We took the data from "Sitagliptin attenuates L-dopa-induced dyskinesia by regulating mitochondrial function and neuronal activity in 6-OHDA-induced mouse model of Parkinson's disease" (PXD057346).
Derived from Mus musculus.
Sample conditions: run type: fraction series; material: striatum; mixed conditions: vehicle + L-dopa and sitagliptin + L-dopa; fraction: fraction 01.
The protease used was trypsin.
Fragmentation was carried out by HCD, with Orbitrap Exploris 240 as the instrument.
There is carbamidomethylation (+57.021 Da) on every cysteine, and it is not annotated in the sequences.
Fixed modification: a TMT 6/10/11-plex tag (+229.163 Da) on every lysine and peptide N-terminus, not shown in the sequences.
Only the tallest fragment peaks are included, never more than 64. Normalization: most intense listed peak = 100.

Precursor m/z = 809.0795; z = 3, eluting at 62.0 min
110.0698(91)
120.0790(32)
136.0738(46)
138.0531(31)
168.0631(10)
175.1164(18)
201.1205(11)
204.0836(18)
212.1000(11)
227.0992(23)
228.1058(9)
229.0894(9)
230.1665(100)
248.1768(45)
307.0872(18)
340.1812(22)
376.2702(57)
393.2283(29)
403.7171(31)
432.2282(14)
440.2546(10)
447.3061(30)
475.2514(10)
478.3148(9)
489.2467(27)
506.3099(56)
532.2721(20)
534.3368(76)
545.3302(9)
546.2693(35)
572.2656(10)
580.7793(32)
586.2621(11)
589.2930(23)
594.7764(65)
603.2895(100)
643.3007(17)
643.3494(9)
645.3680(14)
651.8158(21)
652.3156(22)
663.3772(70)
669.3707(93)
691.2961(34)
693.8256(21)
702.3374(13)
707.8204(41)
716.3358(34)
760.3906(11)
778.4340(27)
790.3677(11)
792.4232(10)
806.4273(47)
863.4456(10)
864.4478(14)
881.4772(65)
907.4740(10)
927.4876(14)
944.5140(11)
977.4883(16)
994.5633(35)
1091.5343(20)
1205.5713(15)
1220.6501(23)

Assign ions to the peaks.
376.2702 → y1
447.3061 → y2
534.3368 → y3
663.3772 → y4
881.4772 → y6
994.5633 → y7
1220.6501 → y9
393.2283 → b1
506.3099 → b2
669.3707 → b3
806.4273 → b4
403.7171 → b4²⁺
863.4456 → b5
432.2282 → b5²⁺
977.4883 → b6
489.2467 → b6²⁺
1091.5343 → b7
546.2693 → b7²⁺
1205.5713 → b8
603.2895 → b8²⁺
651.8158 → b9²⁺
716.3358 → b10²⁺
645.3680 → y4-H2O
864.4478 → y6-NH3
594.7764 → b8-NH3²⁺
643.3007 → b9-NH3²⁺
707.8204 → b10-NH3²⁺
478.3148 → a2
778.4340 → a4
212.1000 → NP internal
227.0992 → PE internal
229.0894 → NN internal
340.1812 → PEL internal
110.0698 → imm. H
120.0790 → imm. F
136.0738 → imm. Y
230.1665 → whole tag
652.3156 → b9²⁺ isotope

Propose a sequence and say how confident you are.
1) YLYHGNNNPELAFESAK	very strong, 99%

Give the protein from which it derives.
MKIAA0225 protein (Nup205, Q6ZQG1), residues 961 to 977.

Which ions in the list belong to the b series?
b1, b2, b3, b4, b5, b6, b7, b8, b9 and b10.

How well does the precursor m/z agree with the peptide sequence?
Computed m/z 809.0899, giving -12.9 ppm error.